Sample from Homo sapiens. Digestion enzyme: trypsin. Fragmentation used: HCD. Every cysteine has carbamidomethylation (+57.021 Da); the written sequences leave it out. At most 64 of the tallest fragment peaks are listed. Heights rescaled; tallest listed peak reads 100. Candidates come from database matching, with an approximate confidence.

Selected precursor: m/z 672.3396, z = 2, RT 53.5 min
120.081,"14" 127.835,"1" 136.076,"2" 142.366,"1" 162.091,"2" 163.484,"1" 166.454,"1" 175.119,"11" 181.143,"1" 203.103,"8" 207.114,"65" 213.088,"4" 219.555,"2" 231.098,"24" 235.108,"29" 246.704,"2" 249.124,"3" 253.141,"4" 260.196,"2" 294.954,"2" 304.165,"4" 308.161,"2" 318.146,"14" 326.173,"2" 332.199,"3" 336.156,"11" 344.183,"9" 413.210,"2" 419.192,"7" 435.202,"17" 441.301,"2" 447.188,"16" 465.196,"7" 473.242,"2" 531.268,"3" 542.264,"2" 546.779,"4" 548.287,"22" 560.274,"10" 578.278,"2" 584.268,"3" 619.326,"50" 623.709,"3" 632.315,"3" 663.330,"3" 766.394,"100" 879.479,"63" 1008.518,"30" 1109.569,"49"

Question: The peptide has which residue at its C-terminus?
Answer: Arginine, R.

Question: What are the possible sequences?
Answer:
#1 SFTELFALMER, probability 99%

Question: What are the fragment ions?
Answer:
ion	m/z
y1	175.119
y2	304.165
y3	435.202
y4	548.287
y5	619.326
y6	766.394
y7	879.479
y8	1008.518
y9	1109.569
b2	235.108
b3	336.156
b4	465.196
b5	578.278
y9-NH3++	546.779
b3-H2O	318.146
b4-H2O	447.188
b5-H2O	560.274
a2	207.114
a3	308.161
precursor-H2O++	663.330
internal TE-CO	203.103
internal TE-H2O	213.088
internal TE	231.098
internal FT	249.124
internal TEL-H2O	326.173
internal LFA	332.199
internal TEL	344.183
imm. F	120.081